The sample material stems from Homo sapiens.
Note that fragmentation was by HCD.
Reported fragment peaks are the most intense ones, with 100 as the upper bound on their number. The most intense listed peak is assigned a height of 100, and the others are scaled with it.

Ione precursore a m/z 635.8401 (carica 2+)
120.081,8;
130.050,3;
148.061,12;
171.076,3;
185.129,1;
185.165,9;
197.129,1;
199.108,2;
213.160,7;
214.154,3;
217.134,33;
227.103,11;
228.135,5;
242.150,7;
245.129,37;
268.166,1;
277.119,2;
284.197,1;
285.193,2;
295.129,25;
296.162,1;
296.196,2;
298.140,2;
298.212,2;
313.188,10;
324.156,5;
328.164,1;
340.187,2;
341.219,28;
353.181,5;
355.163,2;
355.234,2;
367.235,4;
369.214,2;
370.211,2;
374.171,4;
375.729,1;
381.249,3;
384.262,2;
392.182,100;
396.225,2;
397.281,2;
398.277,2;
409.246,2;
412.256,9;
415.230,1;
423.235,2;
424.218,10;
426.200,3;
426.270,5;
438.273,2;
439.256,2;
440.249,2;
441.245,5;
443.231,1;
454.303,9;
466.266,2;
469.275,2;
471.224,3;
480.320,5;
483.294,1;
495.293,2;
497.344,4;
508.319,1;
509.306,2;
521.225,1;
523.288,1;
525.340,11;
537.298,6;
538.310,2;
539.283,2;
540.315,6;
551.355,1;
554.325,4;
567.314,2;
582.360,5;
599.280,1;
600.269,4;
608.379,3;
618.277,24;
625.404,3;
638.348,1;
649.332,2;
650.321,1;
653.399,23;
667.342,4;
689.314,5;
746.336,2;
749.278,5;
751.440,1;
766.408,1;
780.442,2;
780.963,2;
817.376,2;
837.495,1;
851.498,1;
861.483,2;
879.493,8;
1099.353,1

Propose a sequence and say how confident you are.
LVQLAGAPEPFE
ID confidence: 99%

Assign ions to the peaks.
148.061 [y1+], 295.129 [y2+], 392.182 [y3+], 521.225 [y4+], 618.277 [y5+], 689.314 [y6+], 746.336 [y7+], 817.376 [y8+], 213.160 [b2+], 341.219 [b3+], 454.303 [b4+], 525.340 [b5+], 582.360 [b6+], 653.399 [b7+], 879.493 [b9+], 130.050 [y1-H2O+], 277.119 [y2-H2O+], 374.171 [y3-H2O+], 600.269 [y5-H2O+], 508.319 [b5-NH3+], 861.483 [b9-H2O+], 185.165 [a2+], 497.344 [a5+], 625.404 [a7+], 851.498 [a9+], 185.129 [internal LA], 199.108 [internal PE-CO], 214.154 [internal QL-CO], 217.134 [internal PF-CO], 227.103 [internal PE], 228.135 [internal VQ], 242.150 [internal QL], 245.129 [internal PF], 298.140 [internal APE], 313.188 [internal QLA], 324.156 [internal PEP], 355.163 [internal GAPE], 370.211 [internal QLAG], 412.256 [internal VQLA], 471.224 [internal PEPF], 120.081 [Imm-F]

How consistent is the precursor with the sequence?
From the calculated m/z, 635.8375, an error of +4.0 ppm follows.